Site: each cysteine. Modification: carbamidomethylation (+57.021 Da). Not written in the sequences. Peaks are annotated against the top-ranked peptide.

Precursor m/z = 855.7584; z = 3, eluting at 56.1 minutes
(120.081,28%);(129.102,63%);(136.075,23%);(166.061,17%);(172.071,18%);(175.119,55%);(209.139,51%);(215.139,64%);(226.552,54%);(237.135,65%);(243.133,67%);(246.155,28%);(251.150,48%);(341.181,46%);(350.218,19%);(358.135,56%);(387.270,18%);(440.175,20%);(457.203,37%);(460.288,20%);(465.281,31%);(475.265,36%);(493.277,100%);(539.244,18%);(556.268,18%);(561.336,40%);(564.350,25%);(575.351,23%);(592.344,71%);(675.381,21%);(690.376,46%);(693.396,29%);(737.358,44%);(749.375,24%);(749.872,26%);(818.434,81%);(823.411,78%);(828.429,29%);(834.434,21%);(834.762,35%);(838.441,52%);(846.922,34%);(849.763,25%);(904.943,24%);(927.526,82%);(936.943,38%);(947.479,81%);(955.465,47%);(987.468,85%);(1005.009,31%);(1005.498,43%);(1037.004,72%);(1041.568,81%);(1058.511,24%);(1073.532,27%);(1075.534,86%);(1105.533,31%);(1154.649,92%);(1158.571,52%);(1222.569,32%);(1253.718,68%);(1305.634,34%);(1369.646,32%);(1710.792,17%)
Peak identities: 175.119 y1 +R | 246.155 y2 +A | 460.288 y4 +TI | 561.336 y5 +T | 690.376 y6 +E | 818.434 y7 +Q | 947.479 y8 +E | 1075.534 y9 +Q | 1222.569 y10 +M(+15.99) | 1369.646 y11 +F | 749.375 y12 2+ +K | 936.943 y15 2+ +YPD | 987.468 y16 2+ +T | 1037.004 y17 2+ +V | 1105.533 y18 2+ +H | 243.133 b2 +EI | 493.277 b4 +IH | 592.344 b5 +V | 693.396 b6 +T | 1058.511 y9-NH3 | 1158.571 y10-CH4SO | 1305.634 y11-CH4SO | 904.943 y15-CH4SO 2+ | 955.465 y16-CH4SO 2+ | 1005.009 y17-CH4SO 2+ | 1073.532 y18-CH4SO 2+ | 475.265 b4-H2O | 675.381 b6-H2O | 838.441 b7-H2O | 737.358 b12-NH3 2+ | 215.139 a2 | 465.281 a4 | 564.350 a5 | 849.763 parent-H2O 3+ | 209.139 internal HV-CO | 237.135 internal HV | 251.150 internal IH | 341.181 internal PDK | 350.218 internal IHV | 120.081 imm F | 136.075 imm Y | 749.872 y12 2+ M+1
Candidates: {"EIIHVTYPDKFM(+15.99)QEQETTIAR": 0.99}
Modifications: oxidation on M12
Precursor mass error: -1.8 ppm
Share of listed intensity explained: 67%
Cleavages seen: 16 of 20
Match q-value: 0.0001
Protein match: DUF3798 domain-containing protein (Ferpe_1690, H9UE05)
Neutral mass: 2564.253 Da
Order taken from the database: E1-I2, Y7-D9, T18-I19

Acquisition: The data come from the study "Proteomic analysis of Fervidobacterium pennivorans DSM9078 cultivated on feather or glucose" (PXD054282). Source species: Fervidobacterium pennivorans DSM 9078. Experimental condition: strain: DSM 9078; genome: CP003260. Cleaved with trypsin. MS/MS acquired on Orbitrap Exploris 480.